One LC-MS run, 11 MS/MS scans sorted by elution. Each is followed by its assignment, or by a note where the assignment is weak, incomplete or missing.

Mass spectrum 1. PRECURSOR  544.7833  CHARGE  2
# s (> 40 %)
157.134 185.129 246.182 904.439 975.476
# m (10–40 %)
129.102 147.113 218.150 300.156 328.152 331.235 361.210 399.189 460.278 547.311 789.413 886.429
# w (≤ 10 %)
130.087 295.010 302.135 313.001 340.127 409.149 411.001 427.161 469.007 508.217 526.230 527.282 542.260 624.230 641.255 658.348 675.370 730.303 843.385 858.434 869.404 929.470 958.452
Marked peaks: y1 +K (147.113), y2 +V (246.182), y3 +D (361.210), y4 +V (460.278), y5 +S (547.311), y6 +Q (675.370), y7 +N (789.413), y8 +S[Formyl] (904.439), y9 +A (975.476), b2 +IA (185.129), b3 +S[Formyl] (300.156), b5 +NQ (542.260), b8 +SVD (843.385), y1-H2O (129.102), y1-NH3 (130.087), y6-NH3 (658.348), y8-H2O (886.429), y9-NH3 (958.452), a2 (157.134), internal-SVD (302.135)
Rank 1: IAS[Formyl]NQSVDVK - 90%

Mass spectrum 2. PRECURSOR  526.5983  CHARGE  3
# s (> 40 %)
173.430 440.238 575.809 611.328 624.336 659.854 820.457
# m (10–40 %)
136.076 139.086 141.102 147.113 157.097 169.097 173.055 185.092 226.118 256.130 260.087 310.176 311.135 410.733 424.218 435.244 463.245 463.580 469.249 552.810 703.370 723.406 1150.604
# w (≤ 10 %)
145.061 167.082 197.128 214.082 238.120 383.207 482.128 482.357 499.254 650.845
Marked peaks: y1 +K (147.113), y2 +Y (310.176), y3 +N (424.218), y5 +SI (624.336), y6 +V (723.406), y7 +P (820.457), y7(2+) (410.733), y10 +S[Formyl]SK (1150.604), y10(2+) (575.809), y11(2+) +A (611.328), y12(2+) +P (659.854), y12(3+) (440.238), y13(2+) +S (703.370), y13(3+) (469.249), b2 +GD (173.055), b3 +S (260.087), y12-H2O(2+) (650.845), a2 (145.061), internal-PA-CO (141.102), internal-SP-CO (157.097), internal-SP-H2O (167.082), internal-PA (169.097), internal-SP (185.092), internal-PV (197.128), internal-SPA-H2O (238.120), internal-SPA (256.130), internal-PAS[Formyl]SK (499.254), Imm-Y (136.076)
Rank 1: GDSPAS[Formyl]SKPVSINYK - 45%; alternatively GDSPASS[Formyl]KPVSINYK - 45%

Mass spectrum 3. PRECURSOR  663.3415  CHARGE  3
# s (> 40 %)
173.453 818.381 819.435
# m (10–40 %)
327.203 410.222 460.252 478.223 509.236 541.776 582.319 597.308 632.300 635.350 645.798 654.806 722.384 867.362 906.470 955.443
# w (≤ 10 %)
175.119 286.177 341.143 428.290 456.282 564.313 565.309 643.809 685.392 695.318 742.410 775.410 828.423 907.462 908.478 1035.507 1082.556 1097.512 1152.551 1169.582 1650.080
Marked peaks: y1 +R (175.119), y4 +FLE (564.313), y5 +A (635.350), y6 +S (722.384), y7 +P (819.435), y7(2+) (410.222), y8 +S (906.470), y9 +E (1035.507), b2 +VK[Carboxymethyl] (286.177), b4 +GI (456.282), b6 +TQ (685.392), b7 +G (742.410), b10 +PNE (1082.556), b10(2+) (541.776), b11 +S (1169.582), b17(2+) (907.462), y12-NH3(2+) (643.809), b11-NH3 (1152.551), a4 (428.290), internal-PNE (341.143)
Rank 1: VK[Carboxymethyl]GITQGPNESPSAFLER - 75%

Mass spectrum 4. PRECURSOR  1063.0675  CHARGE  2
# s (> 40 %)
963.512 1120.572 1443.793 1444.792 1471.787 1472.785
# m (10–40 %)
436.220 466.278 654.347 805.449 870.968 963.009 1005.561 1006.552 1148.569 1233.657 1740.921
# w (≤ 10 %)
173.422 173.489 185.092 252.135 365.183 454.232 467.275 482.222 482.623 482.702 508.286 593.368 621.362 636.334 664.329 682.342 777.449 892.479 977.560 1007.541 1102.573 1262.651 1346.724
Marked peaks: y4 (466.278), y11 (1120.572), y12 +L (1233.657), y14 +PI (1443.793), y17 +PT[Formyl]A (1740.921), y17(2+) (870.968), y19(2+) +PS (963.009), b7 (682.342), b9 +PI (892.479), b10 +L (1005.561), y11-H2O (1102.573), b7-H2O (664.329), a7 (654.347), a10 (977.560), internal-SP (185.092), internal-PSPT[Formyl]A (482.222), internal-PT[Formyl]APIL (621.362), y19(2+) M+1 (963.512), y14 M+1 (1444.792)
Rank 1: LSPSPT[Formyl]APILPSGPSTQPPPR - 35%

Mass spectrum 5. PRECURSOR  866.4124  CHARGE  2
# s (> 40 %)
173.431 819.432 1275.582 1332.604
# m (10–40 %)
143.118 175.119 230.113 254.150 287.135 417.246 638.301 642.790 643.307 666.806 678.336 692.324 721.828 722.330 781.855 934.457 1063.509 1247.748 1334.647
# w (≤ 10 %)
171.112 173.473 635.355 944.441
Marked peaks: y1 +R (175.119), y3 +LE (417.246), y5 +AF (635.355), y7 +PS (819.432), y8 +S[Formyl] (934.457), y9 +E (1063.509), y11 +PD (1275.582), y11(2+) (638.301), y12 +G (1332.604), y12(2+) (666.806), b2 +GI (171.112), y2-NH3 (287.135), y13-H2O(2+) (721.828), y13-NH3(2+) (722.330), b3-H2O (254.150), a2 (143.118), internal-TQ (230.113)
Rank 1: GITQGPDES[Formyl]PSAFLER - 90%

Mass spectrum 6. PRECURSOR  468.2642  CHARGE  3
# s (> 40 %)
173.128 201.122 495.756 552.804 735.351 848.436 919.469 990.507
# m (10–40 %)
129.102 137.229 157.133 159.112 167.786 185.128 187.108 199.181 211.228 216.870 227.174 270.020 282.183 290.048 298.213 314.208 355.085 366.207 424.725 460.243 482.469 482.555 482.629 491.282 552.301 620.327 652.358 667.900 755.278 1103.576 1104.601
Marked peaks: y4 (491.282), y5 +E (620.327), y6 +D (735.351), y7 +I (848.436), y7(2+) (424.725), y8 +A (919.469), y8(2+) (460.243), y9 +A (990.507), y9(2+) (495.756), y10 +L (1103.576), y10(2+) (552.301), y12(2+) +SI (652.358), b2 +VS (187.108), y1-H2O (129.102), b3-H2O (282.183), a2 (159.112), internal-LA-CO (157.133), internal-SI-CO (173.128), internal-LA (185.128), internal-IL-CO (199.181), internal-SI (201.122), internal-IL (227.174), internal-ILA (298.213), internal-SIL (314.208), y10(2+) M+1 (552.804)
Rank 1: VSILAAIDEASK[Carboxymethyl]K - 70%

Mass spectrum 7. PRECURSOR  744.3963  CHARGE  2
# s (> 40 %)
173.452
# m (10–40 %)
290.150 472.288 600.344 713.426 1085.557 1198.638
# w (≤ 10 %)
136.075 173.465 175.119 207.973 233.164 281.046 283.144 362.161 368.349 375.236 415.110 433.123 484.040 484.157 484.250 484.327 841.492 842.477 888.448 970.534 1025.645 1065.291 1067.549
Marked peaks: y1 +R (175.119), y3 +LS (375.236), y4 +P (472.288), y5 +Q (600.344), y6 +L (713.426), y7 +Q (841.492), y8 +E (970.534), y9 +S[Formyl] (1085.557), y10 +L (1198.638), b3 +AAF (290.150), b8 (888.448), y9-H2O (1067.549)
Rank 1: AAFLS[Formyl]EQLQPLSR - 90%

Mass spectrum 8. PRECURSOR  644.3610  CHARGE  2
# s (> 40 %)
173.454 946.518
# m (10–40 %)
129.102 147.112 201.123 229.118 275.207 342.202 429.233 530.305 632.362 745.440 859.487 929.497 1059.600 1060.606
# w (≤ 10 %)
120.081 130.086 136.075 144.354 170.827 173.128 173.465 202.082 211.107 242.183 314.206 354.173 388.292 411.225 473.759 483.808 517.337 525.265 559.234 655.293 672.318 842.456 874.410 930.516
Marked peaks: y1 +K (147.112), y2 +K (275.207), y3 +I (388.292), y4 +E (517.337), y5 +D (632.362), y6 +L (745.440), y7 +N (859.487), y8 +S (946.518), y8(2+) (473.759), y9 +L (1059.600), y9(2+) (530.305), b2 +[Formyl]-SL (229.118), b3 +L (342.202), b4 +S (429.233), y1-H2O (129.102), y1-NH3 (130.086), y7-NH3 (842.456), y8-NH3 (929.497), b2-H2O (211.107), b4-H2O (411.225), b5-H2O (525.265), a2 (201.123), a3 (314.206), internal-SN (202.082), internal-IK (242.183), y9 M+1 (1060.606)
Rank 1: [Formyl]-SLLSNLDEIKK - 75%; alternatively S[Formyl]LLSNLDEIKK - 10%

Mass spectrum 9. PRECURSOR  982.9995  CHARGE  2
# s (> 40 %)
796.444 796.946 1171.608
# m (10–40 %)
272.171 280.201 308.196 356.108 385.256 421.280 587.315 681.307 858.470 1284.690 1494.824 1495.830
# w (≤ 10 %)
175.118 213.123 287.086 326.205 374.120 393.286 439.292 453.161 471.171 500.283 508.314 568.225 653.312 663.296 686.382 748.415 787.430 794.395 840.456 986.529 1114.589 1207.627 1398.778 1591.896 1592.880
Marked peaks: y1 +R (175.118), y2 +P (272.171), y3 +I (385.256), y4 +D (500.283), y5 +S (587.315), y6 +V (686.382), y7 +T (787.430), y8 +A (858.470), y9 +Q (986.529), y10 +Q (1114.589), y11 +G (1171.608), y12 +I (1284.690), y14 +PL (1494.824), y15 +P (1591.896), y15(2+) (796.444), b2 +[Formyl]-EE (287.086), b3 +S (374.120), b4 +P (471.171), b5 +P (568.225), b6 +L (681.307), b7 +I (794.395), y8-H2O (840.456), b3-H2O (356.108), b4-H2O (453.161), b6-H2O (663.296), a6 (653.312), internal-PPL (308.196), internal-PPLI (421.280), y15(2+) M+1 (796.946), y14 M+1 (1495.830)
Rank 1: [Formyl]-EESPPLIGQQATVSDIPR - 85%

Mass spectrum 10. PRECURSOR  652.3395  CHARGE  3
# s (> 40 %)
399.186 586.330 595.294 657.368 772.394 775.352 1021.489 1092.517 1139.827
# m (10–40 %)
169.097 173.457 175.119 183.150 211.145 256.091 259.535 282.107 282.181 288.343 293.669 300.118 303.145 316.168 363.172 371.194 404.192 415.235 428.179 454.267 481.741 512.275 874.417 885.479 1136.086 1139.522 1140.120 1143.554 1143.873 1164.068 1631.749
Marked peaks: y1 +R (175.119), y5 (586.330), y5(2+) (293.669), y6 +A (657.368), y7 +D (772.394), y8 +I (885.479), b3 +[Formyl]-SSP (300.118), b4 +V (399.186), b5 +I (512.275), b3-H2O (282.107), a4 (371.194)
Rank 1: [Formyl]-SSPVIIDASTAIDAPSNLR - 35%

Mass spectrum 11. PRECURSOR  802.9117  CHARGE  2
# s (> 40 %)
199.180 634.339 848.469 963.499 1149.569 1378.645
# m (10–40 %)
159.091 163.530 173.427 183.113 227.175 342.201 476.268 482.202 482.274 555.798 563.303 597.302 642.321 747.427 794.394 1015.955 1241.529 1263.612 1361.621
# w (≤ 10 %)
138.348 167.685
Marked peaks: y4 (476.268), y5 +S (563.303), y6 +A (634.339), y7 +L (747.427), y8 +T (848.469), y9 +D (963.499), y10 +W (1149.569), y11 +N (1263.612), y12 +D (1378.645), b2 +LL (227.175), b3 +D (342.201), b5 +NW (642.321), y12-NH3 (1361.621), a2 (199.180), p-NH3(2+) (794.394), Imm-W (159.091)
Rank 1: LLDNWDTLASTLS[Formyl]K - 60%; alternatively LLDNWDTLAST[Formyl]LSK - 25%; alternatively LLDNWDTLAS[Formyl]TLSK - 5%

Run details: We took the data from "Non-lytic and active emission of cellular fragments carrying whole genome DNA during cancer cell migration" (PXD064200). The biological source of the sample is Mus musculus. Cleaved with trypsin. The instrument in this experiment was Orbitrap Fusion.